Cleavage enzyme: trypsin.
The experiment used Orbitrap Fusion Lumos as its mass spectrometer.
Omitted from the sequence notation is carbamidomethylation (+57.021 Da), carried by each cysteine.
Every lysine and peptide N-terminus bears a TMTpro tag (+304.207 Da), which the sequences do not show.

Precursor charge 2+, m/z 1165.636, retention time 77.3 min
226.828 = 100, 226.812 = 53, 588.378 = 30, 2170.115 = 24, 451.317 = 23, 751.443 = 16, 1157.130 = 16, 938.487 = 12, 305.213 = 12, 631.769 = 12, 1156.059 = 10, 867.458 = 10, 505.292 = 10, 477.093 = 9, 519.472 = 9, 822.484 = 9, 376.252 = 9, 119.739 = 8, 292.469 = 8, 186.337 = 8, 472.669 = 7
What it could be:
1. AESFQAVADATLAYHK - 99%
Mods: only the fixed ones
Chemical formula: C93[13C]14H166N22[15N]4O31
Intensity explained: 37%
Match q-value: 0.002
Neutral mass: 2329.257 Da
Assigned peaks: 305.213 intact tag, 376.252 b(1), 451.317 y(1), 505.292 b(2), 588.378 y(2), 751.443 y(3), 822.484 y(4), 867.458 b(5), 938.487 b(6), 1157.130 precursor-NH3(2+)